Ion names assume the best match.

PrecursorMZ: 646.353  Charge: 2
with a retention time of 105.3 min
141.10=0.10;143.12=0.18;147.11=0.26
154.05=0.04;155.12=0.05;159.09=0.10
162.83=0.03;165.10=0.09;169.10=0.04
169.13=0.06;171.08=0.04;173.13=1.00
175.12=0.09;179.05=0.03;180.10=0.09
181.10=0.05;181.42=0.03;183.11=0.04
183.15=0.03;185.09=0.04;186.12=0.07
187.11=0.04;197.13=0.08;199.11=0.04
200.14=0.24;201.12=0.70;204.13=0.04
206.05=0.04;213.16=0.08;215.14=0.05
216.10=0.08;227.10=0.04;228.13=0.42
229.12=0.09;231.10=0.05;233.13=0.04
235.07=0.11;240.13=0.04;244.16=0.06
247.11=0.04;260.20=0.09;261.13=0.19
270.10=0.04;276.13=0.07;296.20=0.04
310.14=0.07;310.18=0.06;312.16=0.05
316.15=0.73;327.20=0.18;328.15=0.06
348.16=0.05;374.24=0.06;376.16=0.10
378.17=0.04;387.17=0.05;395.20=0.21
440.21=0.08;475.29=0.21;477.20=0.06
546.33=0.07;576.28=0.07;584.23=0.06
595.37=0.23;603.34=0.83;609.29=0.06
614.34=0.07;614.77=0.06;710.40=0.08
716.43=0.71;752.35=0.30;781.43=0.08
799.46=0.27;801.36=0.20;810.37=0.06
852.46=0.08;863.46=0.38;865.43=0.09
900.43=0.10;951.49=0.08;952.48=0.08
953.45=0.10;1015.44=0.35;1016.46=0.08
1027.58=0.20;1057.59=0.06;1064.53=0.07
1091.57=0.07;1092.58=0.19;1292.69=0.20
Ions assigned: 147.11 -> y1; 260.20 -> y2; 374.24 -> y3; 475.29 -> y4; 546.33 -> y5; 603.34 -> y6; 716.43 -> y7; 863.46 -> y8; 1091.57 -> y10; 201.12 -> b2; 316.15 -> b3; 576.28 -> b5; 799.46 -> y8-CH4SO; 1027.58 -> y10-CH4SO; 183.11 -> b2-H2O; 900.43 -> b9-H2O; 173.13 -> a2; 200.14 -> internal NL-CO; 216.10 -> internal TN; 228.13 -> internal NL; 229.12 -> internal LD; 233.13 -> internal LM[Oxidation]-CO; 261.13 -> internal LM[Oxidation]; 376.16 -> internal DLM[Oxidation]
Top hit: SLDLM[Oxidation]LGATNLK (confidence 99%)
Modifications: oxidation on M5
Calculated mass: 1290.6853 Da
Share of listed intensity explained: 56%
Bonds covered: 10 of 11
Protein: Phosphonates-binding protein (B9G79_03830, A0A1Z3N5L2)
Species: Bdellovibrio bacteriovorus
Measured neutral mass: 1290.691 Da
Residues whose order the peaks leave open: S1-L2

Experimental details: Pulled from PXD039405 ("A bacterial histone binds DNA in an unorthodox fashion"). The sample: organism: Bdellovibrio bacteriovorus; material: cells; extract: whole cell extract; method: Q Exactive, HCD, 120 min gradient. Digestion protease: trypsin. The fragments were produced by HCD.